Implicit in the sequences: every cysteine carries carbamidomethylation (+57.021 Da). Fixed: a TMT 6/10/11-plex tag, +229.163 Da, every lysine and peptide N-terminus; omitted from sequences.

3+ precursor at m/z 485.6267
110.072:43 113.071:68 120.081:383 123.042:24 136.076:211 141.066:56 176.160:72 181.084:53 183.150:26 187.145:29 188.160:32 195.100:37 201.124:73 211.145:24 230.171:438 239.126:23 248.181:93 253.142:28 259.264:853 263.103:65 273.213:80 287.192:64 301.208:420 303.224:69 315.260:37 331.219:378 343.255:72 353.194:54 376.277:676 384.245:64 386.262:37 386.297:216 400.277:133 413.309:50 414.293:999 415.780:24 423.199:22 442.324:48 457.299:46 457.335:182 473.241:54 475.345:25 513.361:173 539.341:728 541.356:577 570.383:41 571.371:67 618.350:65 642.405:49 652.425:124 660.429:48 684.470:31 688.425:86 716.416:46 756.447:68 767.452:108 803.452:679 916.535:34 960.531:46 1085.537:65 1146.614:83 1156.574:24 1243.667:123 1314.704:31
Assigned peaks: {"F immonium": 120.081, "Y immonium": 136.076, "internal PL-CO": 183.150, "internal PL": 211.145, "intact tag": 230.171, "internal FD": 263.103, "a1": 303.224, "b1": 331.219, "y1": 376.277, "a2": 400.277, "internal PLFD": 473.241, "a3": 513.361, "y2": 539.341, "b3": 541.356, "y3": 652.425, "a4": 660.429, "b4": 688.425, "y4": 767.452, "b5": 803.452, "b6": 916.535}
Putative IDs:
1) TPLFDLYK, probability 99%
Share of listed intensity explained: 52%
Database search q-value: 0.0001
Organism: Bacillus subtilis

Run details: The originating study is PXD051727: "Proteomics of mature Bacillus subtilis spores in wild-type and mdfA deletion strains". Source organism: Bacillus subtilis PY79. The sample: strain: PY79; material: mature spores; extract: high pH reversed-phase peptide fraction; fraction: 6. Enzyme used for proteolysis: trypsin. The peptides were measured on Orbitrap Fusion.